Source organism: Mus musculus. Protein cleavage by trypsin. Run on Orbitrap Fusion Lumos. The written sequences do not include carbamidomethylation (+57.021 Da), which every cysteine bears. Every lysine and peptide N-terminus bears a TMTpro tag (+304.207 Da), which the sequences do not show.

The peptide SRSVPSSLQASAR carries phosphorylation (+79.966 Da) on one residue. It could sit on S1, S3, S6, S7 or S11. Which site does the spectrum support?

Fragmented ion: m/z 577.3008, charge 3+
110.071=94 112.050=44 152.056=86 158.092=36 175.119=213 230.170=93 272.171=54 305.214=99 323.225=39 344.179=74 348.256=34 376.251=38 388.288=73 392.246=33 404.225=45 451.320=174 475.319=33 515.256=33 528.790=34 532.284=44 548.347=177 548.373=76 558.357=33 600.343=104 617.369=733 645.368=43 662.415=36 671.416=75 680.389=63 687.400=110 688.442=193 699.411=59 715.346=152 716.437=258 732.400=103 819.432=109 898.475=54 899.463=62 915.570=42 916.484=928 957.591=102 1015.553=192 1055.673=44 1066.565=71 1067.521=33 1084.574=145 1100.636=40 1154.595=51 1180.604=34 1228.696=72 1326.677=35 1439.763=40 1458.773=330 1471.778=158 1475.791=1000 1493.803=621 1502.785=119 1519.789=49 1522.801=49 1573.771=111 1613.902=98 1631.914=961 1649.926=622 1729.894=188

The fragment evidence, b1 at 392.246 and b2 at 548.347, agrees with S3 but not with S1. What is seen for b3 at 715.346, y9 at 916.484 and y10 at 1015.553 fits S3 and does not fit S6. S3, not S7, is consistent with b3 at 715.346, y9 at 916.484 and y10 at 1015.553. The modification sits at S3, so the peptide is SRS(ph)VPSSLQASAR.

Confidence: near certain
Peak assignments: 158.092 (y1-NH3), 175.119 (y1), 305.214 (intact tag), 392.246 (b1), 404.225 (y4), 515.256 (y5-NH3), 532.284 (y5), 548.347 (b2), 617.369 (b3-H3PO4), 645.368 (y6), 715.346 (b3), 716.437 (b4-H3PO4), 732.400 (y7), 819.432 (y8), 898.475 (y9-H2O), 899.463 (y9-NH3), 916.484 (y9), 1015.553 (y10), 1067.521 (b7-H2O), 1084.574 (y11-H3PO4), 1100.636 (b8-H3PO4), 1180.604 (b8-H2O), 1228.696 (b9-H3PO4), 1326.677 (b9), 1729.894 (precursor)